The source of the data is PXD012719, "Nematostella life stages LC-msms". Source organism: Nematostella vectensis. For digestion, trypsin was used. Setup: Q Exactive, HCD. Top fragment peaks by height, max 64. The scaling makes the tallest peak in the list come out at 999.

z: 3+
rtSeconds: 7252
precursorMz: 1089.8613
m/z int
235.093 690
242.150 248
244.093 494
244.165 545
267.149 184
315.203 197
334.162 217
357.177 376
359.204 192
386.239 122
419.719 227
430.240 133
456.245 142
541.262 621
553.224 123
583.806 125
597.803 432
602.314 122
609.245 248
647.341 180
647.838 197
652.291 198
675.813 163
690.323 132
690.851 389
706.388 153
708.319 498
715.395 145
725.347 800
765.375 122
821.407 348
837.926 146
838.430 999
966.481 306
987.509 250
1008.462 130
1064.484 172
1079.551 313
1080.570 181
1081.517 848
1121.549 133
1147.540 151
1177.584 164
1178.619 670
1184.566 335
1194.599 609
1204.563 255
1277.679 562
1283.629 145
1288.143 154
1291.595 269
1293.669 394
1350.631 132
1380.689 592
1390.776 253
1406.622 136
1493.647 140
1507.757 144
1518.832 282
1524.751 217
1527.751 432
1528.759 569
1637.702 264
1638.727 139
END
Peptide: FFPNLEDKVEYFDVGSPVSNNYYIASPR
ID confidence: 90%
Alternative assignments: -
Modifications: none; Calculated mass: 3266.5560 Da; Error: +1.8 ppm; Explained intensity: 16%; Bonds covered: 8 of 27; Protein's organism: Nematostella vectensis; Precursor neutral mass: 3266.562 Da
Peak labels: a2 (267.149), int(NLE) (357.177), y3 (359.204), y4 (430.240), y12++ (690.851), y6 (706.388), b12++ (765.375), y8-NH3 (966.481), y10 (1184.566), y11 (1283.629), y12 (1380.689), y14 (1524.751)
Probably co-isolated: VVDLWSEHLVVLQLGSSDSGC(cam)GSQLTDAAPK (3+, m/z 1090.21): y2 (244.165), y3 (315.203), y4 (386.239), y6 (602.314), y7 (715.395), y10 (987.509), b9 (1079.551), y11 (1147.540), b10 (1178.619), y12 (1204.563), y13 (1291.595), b12 (1390.776), y14 (1406.622), y15 (1493.647), b13 (1518.832), y17 (1637.702)